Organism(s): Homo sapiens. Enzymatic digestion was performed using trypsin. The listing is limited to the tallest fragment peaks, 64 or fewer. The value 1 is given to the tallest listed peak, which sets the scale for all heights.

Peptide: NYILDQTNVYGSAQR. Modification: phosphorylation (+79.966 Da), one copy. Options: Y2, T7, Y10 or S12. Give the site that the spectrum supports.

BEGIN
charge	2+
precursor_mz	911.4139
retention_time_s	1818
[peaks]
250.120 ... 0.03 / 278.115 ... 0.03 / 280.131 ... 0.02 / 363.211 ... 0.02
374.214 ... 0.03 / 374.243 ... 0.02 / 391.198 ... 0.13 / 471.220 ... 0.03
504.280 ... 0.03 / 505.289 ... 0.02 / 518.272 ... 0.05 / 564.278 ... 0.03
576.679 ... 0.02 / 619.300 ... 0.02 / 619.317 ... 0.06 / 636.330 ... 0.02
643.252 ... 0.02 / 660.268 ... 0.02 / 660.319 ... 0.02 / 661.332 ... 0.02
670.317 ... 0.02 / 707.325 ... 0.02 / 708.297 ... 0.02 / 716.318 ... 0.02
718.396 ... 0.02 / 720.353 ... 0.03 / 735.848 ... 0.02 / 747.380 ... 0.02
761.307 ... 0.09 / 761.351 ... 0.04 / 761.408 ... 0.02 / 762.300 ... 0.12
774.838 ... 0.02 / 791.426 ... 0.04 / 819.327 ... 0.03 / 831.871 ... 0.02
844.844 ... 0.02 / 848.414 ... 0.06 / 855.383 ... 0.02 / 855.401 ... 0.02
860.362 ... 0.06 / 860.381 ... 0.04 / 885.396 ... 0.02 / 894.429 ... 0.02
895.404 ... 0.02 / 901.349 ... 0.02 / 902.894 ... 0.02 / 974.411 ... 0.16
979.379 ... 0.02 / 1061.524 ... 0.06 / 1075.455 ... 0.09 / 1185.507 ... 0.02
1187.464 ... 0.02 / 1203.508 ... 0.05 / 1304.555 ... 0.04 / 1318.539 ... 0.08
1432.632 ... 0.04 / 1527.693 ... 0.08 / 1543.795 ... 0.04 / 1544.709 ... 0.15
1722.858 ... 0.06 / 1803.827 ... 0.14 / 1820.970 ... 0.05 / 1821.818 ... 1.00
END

With the modification at Y10, the peptide reads NYILDQTNVY(+79.97)GSAQR. y_5 at 518.272 and b_10 at 1304.555 can be matched with the modification on Y10, but not with it on S12. With the modification on Y10 there is a fit to y_6 at 761.307, y_8 at 974.411 and b_9 at 1061.524; with it on T7 there is not. A fit to b_3 at 391.198, y_8 at 974.411 and y_13 at 1544.709 is obtained with Y10 and not with Y2.

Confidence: very high, 99%
Peak assignments:
* 250.120 = a_2
* 278.115 = b_2
* 374.214 = y_3
* 391.198 = b_3
* 504.280 = b_4
* 518.272 = y_5
* 619.317 = b_5
* 716.318 = y_12++
* 761.307 = y_6
* 848.414 = b_7
* 860.362 = y_7
* 902.894 = precursor-NH3++
* 974.411 = y_8
* 1061.524 = b_9
* 1075.455 = y_9
* 1185.507 = y_10-H2O
* 1203.508 = y_10
* 1304.555 = b_10
* 1318.539 = y_11
* 1527.693 = y_13-NH3
* 1544.709 = y_13
* 1821.818 = precursor